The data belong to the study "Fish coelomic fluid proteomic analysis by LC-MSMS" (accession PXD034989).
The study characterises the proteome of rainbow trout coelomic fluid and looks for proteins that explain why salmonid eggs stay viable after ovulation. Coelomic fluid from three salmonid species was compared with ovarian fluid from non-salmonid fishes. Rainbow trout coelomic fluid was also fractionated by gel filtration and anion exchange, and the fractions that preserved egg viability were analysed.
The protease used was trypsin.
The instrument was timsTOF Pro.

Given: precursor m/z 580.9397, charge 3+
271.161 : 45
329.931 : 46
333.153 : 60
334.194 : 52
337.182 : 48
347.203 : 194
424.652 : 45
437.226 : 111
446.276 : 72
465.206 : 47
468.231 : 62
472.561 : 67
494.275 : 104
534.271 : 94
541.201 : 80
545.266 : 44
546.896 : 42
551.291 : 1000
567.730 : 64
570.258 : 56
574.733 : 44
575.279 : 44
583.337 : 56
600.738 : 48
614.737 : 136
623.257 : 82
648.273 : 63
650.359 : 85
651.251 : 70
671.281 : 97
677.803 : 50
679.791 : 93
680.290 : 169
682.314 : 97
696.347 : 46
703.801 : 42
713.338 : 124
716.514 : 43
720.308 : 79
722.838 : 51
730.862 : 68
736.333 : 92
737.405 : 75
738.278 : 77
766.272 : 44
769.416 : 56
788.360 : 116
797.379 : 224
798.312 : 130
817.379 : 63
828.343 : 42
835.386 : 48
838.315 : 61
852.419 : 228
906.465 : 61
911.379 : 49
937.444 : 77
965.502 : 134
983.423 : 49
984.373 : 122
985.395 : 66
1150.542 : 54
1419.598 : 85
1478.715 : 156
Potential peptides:
1) FDSQLEDHWHLWK 0.99
Chemical formula: C82H109N21O22
Cleavages seen: 9 of 12
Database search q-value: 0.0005
Measured neutral mass: 1739.797 Da
Residues the ladder does not order: Q4-L5, L11-K13
Marked peaks:
446.276 y3
583.337 y4
769.416 y5
906.465 y6
1150.542 y8
696.347 y10(2+)
1478.715 y11
797.379 y12(2+)
720.308 b6
648.273 b10(2+)
730.862 y11-H2O(2+)
788.360 y12-H2O(2+)